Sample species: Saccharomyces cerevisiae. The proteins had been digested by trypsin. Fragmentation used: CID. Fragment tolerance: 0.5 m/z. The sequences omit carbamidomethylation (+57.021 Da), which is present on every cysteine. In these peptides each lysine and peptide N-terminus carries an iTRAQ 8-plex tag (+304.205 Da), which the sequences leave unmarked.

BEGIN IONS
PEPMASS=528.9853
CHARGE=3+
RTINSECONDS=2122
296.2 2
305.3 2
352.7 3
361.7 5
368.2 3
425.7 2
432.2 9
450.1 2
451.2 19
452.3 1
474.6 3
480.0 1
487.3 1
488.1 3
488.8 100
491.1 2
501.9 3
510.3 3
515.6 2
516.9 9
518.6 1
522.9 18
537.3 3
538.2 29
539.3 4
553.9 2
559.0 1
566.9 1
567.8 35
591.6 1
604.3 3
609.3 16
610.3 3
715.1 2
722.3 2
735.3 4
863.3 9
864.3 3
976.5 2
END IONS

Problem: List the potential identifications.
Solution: WIMQIASK (prob. 99%)

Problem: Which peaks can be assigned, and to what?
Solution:
305.3	y3++
352.7	y4-H2O++
361.7	y4++
425.7	y5++
432.2	b4++
451.2	y1
452.3	y1 iso1
488.8	b5++
522.9	p-H2O+++
538.2	y2
539.3	y2 iso1
567.8	b7++
604.3	b2
609.3	y3
610.3	y3 iso1
722.3	y4
735.3	b3
863.3	b4
864.3	b4 iso1
976.5	b5